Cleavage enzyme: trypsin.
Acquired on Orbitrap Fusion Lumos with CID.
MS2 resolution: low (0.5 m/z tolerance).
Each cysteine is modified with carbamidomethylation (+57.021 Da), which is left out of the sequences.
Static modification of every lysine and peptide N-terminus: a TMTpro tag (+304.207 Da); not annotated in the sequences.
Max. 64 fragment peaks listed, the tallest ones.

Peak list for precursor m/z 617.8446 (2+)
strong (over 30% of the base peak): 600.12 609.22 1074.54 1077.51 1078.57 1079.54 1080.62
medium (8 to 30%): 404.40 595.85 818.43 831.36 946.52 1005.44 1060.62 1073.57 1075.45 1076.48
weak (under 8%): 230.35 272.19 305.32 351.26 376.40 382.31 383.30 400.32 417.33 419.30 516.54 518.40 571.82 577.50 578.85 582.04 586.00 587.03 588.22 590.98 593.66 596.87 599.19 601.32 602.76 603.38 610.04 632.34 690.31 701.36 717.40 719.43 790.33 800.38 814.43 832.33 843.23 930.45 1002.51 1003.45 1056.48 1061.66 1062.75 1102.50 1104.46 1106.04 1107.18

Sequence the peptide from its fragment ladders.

Precursor record: m/z 617.8446 | charge 2+ | neutral mass 1233.675 Da.

y ions in order from the C-terminus, measured from water plus a proton (19.018):
y 417.33: +398.31 = a gap (residues unknown)
y 603.38: +186.05 = a gap that may be W, or A + D, or E + G, or S + V (this step gives no order)
y 717.40: +114.02 = N
y 831.36: +113.96 = N
Final y -> MH+: 403.32 = V with the terminal +304.21

The b series is read from the N-terminus and starts from a proton (1.007):
b1 404.40: +403.39 = V with the terminal +304.21
b2 518.40: +114.00 = N
b3 632.34: +113.94 = N
b4 719.43: +87.09 = S
b5 818.43: +99.00 = V
b6 946.52: +128.09 = Q
b7 1060.62: +114.10 = N
From the final b ion to the whole peptide (MH+ minus water): 156.05 = R

The matched peptide reads VNNSVQNR and has a calculated mass of 1233.675 Da.

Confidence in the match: 99%
Identified fragments: 272.19 y2-NH3, 404.40 b1, 417.33 y3, 518.40 b2, 603.38 y5, 609.22 prec-H2O^2, 632.34 b3, 701.36 b4-H2O, 717.40 y6, 719.43 b4, 800.38 b5-H2O, 814.43 y7-NH3, 818.43 b5, 831.36 y7, 832.33 y7 13C, 946.52 b6, 1060.62 b7, 1061.66 b7 13C